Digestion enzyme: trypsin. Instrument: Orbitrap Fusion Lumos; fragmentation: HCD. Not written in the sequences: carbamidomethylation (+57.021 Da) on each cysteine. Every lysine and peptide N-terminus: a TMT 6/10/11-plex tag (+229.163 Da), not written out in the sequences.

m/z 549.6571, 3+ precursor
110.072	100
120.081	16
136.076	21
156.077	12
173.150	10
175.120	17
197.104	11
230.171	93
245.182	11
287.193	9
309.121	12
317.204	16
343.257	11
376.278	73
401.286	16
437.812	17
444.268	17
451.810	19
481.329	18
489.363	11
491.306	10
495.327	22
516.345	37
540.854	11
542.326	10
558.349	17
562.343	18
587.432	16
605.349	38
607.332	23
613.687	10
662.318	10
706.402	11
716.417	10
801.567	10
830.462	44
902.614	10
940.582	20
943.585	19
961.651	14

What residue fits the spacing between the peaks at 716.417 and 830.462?
The difference is 114.045, which corresponds to asparagine (N), residue mass 114.043.

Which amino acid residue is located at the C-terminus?
K, lysine.

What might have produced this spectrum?
TLNTGNVINDK (very strong)

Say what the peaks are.
230.171  tag ion
376.278  y1
830.462  b6
605.349  y3
558.349  b3
716.417  b5
491.306  y2

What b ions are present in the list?
b3, b5 and b6.

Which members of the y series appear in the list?
y1, y2 and y3.

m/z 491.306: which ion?
The ion y2 gives the peak at m/z 491.306; it corresponds to the last 2 residues (DK), charge 1+.

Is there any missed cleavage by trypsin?
None present.